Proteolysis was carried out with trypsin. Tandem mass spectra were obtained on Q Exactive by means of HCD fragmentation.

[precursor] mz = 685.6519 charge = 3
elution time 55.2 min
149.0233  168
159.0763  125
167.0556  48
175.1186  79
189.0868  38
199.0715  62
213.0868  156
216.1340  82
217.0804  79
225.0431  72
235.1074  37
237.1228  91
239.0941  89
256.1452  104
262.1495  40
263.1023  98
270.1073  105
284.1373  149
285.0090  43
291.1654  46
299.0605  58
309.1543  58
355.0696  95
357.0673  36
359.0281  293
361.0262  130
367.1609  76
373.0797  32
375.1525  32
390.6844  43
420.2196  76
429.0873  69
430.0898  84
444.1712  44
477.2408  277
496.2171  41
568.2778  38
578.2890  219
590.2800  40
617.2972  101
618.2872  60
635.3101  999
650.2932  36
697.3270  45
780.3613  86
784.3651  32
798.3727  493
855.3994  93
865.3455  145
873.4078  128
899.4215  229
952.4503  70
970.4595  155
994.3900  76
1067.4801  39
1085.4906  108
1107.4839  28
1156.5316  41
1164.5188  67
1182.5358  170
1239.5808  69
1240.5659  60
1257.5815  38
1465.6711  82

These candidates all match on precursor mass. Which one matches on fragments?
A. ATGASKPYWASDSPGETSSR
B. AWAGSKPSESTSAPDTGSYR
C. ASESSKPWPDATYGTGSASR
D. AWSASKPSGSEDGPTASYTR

(C)

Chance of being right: 0.99
Annotated peaks: y1 +R 175.1186 | y2 +S 262.1495 | y4 +SA 420.2196 | y5 +G 477.2408 | y6 +T 578.2890 | y7 +G 635.3101 | y8 +Y 798.3727 | y9 +T 899.4215 | y12 +PDA 1182.5358 | y14 +PW 1465.6711 | b2 +AS 159.0763 | b4 +ES 375.1525 | b6 +SK 590.2800 | b8 +PW 873.4078 | b9 +P 970.4595 | b10 +D 1085.4906 | b11 +A 1156.5316 | b12 +T 1257.5815 | y7-H2O 617.2972 | y7-NH3 618.2872 | y7-H2O^2 309.1543 | y8-H2O 780.3613 | y8-H2O^2 390.6844 | y12-H2O 1164.5188 | b3-H2O 270.1073 | b5-H2O 444.1712 | b8-H2O 855.3994 | b9-H2O 952.4503 | b10-H2O 1067.4801 | SE-CO internal 189.0868 | SE-H2O internal 199.0715 | PD internal 213.0868 | SK internal 216.1340 | SE internal 217.0804 | PW-CO internal 256.1452 | PW internal 284.1373 | PWPD internal 496.2171